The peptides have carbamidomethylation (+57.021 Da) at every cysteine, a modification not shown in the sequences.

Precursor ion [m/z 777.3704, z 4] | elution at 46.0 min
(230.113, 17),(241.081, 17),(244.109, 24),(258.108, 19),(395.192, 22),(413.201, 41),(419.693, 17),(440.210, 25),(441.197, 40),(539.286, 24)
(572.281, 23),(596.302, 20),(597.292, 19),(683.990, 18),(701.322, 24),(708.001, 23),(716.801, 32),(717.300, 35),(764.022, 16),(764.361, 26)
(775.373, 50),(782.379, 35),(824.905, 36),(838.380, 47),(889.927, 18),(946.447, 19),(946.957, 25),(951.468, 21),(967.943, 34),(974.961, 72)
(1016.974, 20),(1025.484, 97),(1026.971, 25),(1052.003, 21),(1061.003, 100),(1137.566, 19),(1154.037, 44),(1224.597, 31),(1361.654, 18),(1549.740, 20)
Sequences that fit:
1. QESIVGWWATGNEVTSHSSVIHEYYAR (99%)
Modified residues: none
Molecular formula: C139H200N38O44
Monoisotopic mass: 3105.4581 Da
Mass error: -1.8 ppm
Matched intensity: 78%
Bonds covered: 15 of 26
Observed mass: 3105.452 Da
Order taken from the database: Q1-E2, S3-W7, N12-E13, T15-S16, S19-V20, Y24-R27
Fragment ions:
1061.003,y19 2+
1025.484,y18 2+
974.961,y17 2+
775.373,y13 2+
838.380,y6
1154.037,y20 2+
441.197,b4-NH3
824.905,y14 2+
782.379,b7-H2O
1224.597,y10
440.210,b4-H2O
946.957,y16 2+ 13C
244.109,internal GW
701.322,y5
539.286,b5-H2O
572.281,y4
951.468,y7
1052.003,y19-H2O 2+
596.302,b6-H2O
1016.974,y18-NH3 2+
1549.740,y13
597.292,b6-NH3
1137.566,y9
946.447,y16 2+
258.108,b2
683.990,y18 3+
1361.654,y11
230.113,a2
419.693,y6 2+
241.081,b2-NH3

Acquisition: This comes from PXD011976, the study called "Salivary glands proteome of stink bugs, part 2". The sample was taken from Nezara viridula. Sample conditions: material: salivary glands; sex and stage: mature female; extract: soluble protein extract, trypsin digest. Protein digestion was performed with trypsin. Instrument | Q Exactive Plus.